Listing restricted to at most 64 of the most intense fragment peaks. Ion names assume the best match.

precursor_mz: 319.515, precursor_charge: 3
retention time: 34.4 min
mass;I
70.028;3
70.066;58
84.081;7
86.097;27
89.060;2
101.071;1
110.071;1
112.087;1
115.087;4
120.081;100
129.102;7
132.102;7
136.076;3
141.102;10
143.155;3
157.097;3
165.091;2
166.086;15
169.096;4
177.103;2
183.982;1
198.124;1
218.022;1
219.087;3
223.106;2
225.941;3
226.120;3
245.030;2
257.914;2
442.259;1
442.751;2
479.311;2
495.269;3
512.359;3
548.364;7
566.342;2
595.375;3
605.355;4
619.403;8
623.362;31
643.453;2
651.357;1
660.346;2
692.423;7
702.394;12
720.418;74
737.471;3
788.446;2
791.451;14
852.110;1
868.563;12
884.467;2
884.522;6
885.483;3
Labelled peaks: 70.066 immonium P; 84.081 immonium K-NH3; 112.087 immonium R-NH3; 120.081 immonium F; 141.102 a2; 166.086 y1; 169.096 b2; 223.106 y2; 479.311 int(PKRP); 660.346 y6; 788.446 y7; 791.451 b8; 885.483 y8
Candidate sequences:
* APKRPPSGF (confident, 98%)
Modifications: none; Molecular formula: C44H69N13O11; Matched intensity: 45%; Backbone bonds with an ion: 5 of 8; Protein match: High mobility group protein B3 (HMGB3, O15347); Location: 92-100; Observed mass: 955.523 Da

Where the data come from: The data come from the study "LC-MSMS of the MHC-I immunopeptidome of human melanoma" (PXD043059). This sample is of Homo sapiens origin. Recorded for this sample: extract: MHC class I immunoprecipitated peptides. These are peptides measured without any protease digest. The instrument in this experiment was orbitrap.